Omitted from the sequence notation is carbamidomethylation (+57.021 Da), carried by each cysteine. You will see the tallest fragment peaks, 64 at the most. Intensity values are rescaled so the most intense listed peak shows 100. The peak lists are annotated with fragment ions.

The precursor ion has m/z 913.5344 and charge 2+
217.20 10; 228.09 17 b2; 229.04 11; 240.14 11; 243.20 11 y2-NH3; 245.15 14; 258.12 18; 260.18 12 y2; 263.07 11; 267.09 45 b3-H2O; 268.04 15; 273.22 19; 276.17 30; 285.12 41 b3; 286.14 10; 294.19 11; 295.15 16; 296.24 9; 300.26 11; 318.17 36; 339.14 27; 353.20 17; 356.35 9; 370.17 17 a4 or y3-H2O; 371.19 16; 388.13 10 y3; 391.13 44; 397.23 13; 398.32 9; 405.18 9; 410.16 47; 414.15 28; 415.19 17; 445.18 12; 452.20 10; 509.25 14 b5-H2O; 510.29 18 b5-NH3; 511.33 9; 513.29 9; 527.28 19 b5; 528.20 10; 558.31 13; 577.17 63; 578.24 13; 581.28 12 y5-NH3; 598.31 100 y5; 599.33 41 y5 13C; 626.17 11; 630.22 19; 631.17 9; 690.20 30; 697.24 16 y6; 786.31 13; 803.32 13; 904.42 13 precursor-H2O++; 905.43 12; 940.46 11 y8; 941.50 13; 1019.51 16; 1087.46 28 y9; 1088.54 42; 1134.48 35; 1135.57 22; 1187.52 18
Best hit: INGLELVFNEVPIQLK
Assignment confidence: highly likely, 90%
Mods: none | Elemental formula: C85H140N20O24 | Monoisotopic mass: 1825.0349 Da | Precursor error: +10.6 ppm | Matched intensity: 33% | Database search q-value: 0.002 | Organism: Bacillus subtilis | Neutral mass: 1825.054 Da

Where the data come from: Organism: Bacillus subtilis subsp. subtilis NCIB 3610 = ATCC 6051 = DSM 10. Experimental condition: strain: NCIB 3610; material: pellicle biofilm cells; time: 28 h. Proteolytic enzyme: trypsin. Fragmentation used: HCD. Low-resolution MS/MS; allow 0.5 m/z on fragment masses.